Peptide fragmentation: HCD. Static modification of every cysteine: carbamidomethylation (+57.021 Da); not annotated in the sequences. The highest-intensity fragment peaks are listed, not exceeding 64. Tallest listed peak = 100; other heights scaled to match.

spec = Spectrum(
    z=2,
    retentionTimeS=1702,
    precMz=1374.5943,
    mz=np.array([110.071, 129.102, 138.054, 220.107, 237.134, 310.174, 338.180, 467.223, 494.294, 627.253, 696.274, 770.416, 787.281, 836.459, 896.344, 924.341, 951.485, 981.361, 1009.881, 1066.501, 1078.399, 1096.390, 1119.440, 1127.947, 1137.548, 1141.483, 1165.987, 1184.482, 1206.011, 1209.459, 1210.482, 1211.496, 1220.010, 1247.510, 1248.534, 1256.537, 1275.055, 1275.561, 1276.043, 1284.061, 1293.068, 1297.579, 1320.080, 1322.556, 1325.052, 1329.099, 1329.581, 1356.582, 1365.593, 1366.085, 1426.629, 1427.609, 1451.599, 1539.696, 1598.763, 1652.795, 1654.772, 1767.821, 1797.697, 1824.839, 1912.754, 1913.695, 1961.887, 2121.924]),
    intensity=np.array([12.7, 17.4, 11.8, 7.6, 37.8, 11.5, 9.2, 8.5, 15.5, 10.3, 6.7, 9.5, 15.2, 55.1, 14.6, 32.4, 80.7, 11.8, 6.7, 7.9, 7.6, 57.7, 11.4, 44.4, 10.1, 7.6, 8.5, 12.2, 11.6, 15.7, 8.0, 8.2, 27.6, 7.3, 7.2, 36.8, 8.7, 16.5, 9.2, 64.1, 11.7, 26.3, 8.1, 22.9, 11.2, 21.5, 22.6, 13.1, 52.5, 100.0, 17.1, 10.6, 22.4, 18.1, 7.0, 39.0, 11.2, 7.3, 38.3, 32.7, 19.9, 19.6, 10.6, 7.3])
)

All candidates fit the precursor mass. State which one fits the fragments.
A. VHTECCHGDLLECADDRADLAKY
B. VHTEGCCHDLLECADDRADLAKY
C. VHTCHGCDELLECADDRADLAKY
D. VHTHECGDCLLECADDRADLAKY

A: VHTECCHGDLLECADDRADLAKY. b and y ions matched to peaks: 34 for A, 29 for B, 25 for C and 25 for D.

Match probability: 0.99
Annotated peaks:
ion	m/z
y2	310.174
y4	494.294
y7	836.459
y8	951.485
y9	1066.501
y10	1137.548
y11	1297.579
y12	1426.629
y13	1539.696
y14	1652.795
y15	1767.821
y16	1824.839
y17	1961.887
y18	2121.924
y19^2+	1141.483
y20^2+	1206.011
y21^2+	1256.537
y22^2+	1325.052
b2	237.134
b3	338.180
b4	467.223
b5	627.253
b6	787.281
b7	924.341
b8	981.361
b9	1096.390
b10	1209.459
b11	1322.556
b12	1451.599
b15	1797.697
b19^2+	1127.947
b20^2+	1184.482
b21^2+	1220.010
b22^2+	1284.061
y21-H2O^2+	1247.510
b19-NH3^2+	1119.440
b21-NH3^2+	1211.496
b22-H2O^2+	1275.055
a7	896.344
prec-H2O^2+	1365.593
prec-NH3^2+	1366.085
H immonium	110.071
b22-H2O^2+ isotope	1275.561